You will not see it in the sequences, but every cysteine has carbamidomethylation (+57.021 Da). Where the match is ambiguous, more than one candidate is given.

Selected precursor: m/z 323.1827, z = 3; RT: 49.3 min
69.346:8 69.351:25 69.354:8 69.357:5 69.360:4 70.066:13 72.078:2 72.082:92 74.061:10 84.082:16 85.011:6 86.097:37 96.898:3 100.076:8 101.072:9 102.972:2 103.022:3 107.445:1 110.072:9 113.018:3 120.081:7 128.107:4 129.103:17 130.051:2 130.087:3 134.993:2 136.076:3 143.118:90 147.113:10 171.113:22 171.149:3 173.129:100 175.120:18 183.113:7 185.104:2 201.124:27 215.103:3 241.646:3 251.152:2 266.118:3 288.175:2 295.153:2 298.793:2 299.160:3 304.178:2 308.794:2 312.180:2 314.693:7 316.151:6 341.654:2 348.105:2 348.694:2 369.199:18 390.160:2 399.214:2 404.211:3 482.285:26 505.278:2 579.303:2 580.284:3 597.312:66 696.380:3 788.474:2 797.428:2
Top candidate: AVTVDLGHR (confidence 0.99)
Mods: none | Backbone bonds with an ion: 7 of 8 | Order not fixed by the main ion series: A1-V2
Peaks accounted for:
72.08 → imm V
74.06 → imm T
86.10 → imm L/I
110.07 → imm H
143.12 → a2
171.11 → b2
173.13 → internal VT-28
175.12 → y1
183.11 → internal VT-18
185.10 → y3^2+
201.12 → internal VT
215.10 → internal VD
241.65 → y4^2+
295.15 → y2-17
299.16 → y5^2+
312.18 → y2
316.15 → internal TVD
348.69 → y6^2+
369.20 → y3
399.21 → y7^2+
482.29 → y4
579.30 → y5-18
580.28 → y5-17
597.31 → y5
696.38 → y6
797.43 → y7

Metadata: The sample is from Mus musculus. The study asks how the mRNA-binding protein CLUH organises mitochondrial metabolism in liver cells in response to nutrients. Label-free proteomics compared primary hepatocytes from liver-specific Cluh knockout mice and wild-type littermates, under basal glucose-rich medium and after 2 h of HBSS starvation. Recorded for this sample: material: primary hepatocytes; genotype: liver-specific Cluh knockout. For digestion, trypsin was used. Run on Q Exactive, fragmented with HCD.